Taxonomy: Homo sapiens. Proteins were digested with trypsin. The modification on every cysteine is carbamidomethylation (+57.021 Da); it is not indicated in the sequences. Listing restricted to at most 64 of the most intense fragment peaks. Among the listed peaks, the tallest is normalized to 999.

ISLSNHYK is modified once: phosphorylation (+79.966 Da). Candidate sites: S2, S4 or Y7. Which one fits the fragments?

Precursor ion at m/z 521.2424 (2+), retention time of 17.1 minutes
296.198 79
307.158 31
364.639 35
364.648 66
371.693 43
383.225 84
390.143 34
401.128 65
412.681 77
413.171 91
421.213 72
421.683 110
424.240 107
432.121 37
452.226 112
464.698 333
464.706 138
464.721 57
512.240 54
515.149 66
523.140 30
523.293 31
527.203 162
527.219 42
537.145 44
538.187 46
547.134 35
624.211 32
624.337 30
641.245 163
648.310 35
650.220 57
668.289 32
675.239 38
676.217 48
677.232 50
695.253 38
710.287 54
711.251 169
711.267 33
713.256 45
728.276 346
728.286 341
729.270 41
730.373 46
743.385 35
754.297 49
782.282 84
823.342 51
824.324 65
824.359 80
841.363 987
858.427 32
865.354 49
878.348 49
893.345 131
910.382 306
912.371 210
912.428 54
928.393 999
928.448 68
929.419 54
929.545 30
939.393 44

Y7, not S4, is consistent with y2 at 390.143, y3 at 527.203 and y4 at 641.245. Supporting ion data: y4 at 641.245, y5 at 728.276 and y6 at 841.363. Fit: Y7, not S2. The site of modification is Y7; the peptide is ISLSNHY[Phospho]K.

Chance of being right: 99%
Fragment ions:
b3-H2O	296.198
y5 2+	364.639
b4-H2O	383.225
y2	390.143
int LSNH	452.226
y7 2+	464.698
prec-H2O 2+	512.240
y3	527.203
y4	641.245
y5-NH3	711.251
y5	728.276
y6	841.363
b7-NH3	878.348
y7-H2O	910.382
y7	928.393